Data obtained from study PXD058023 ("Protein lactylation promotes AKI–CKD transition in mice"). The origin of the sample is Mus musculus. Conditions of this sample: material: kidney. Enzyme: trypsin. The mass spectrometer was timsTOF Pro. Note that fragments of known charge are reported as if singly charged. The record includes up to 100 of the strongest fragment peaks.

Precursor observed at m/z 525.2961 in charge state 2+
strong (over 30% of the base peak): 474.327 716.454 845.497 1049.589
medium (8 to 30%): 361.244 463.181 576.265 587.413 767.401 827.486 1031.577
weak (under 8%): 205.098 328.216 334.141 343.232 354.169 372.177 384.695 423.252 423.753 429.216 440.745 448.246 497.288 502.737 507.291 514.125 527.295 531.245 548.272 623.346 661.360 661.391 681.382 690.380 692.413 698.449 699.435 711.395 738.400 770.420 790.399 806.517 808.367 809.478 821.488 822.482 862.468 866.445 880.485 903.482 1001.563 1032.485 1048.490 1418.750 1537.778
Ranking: {"GFEEIIK[hydroxyisobutyryl]K": "very likely, 90%"}
Modified residues: hydroxyisobutyrylation on K7
Molecular formula: C49H80N10O15
Calculated monoisotopic mass: 1048.5805 Da
Precursor mass error: -2.7 ppm
Share of listed intensity explained: 76%
Backbone bonds with an ion: 6 of 7
Order taken from the database: G1-F2
Peak labels: b2 (205.098); b3 (334.141); y2-H2O (343.232); y2 (361.244); EEI internal (372.177); y6++ (423.252); b4 (463.181); y3 (474.327); a5 (548.272); b5 (576.265); y4 (587.413); y5-H2O (698.449); y5-NH3 (699.435); y5 (716.454); y6-H2O (827.486); y6 (845.497); b7 (903.482); precursor (1049.589)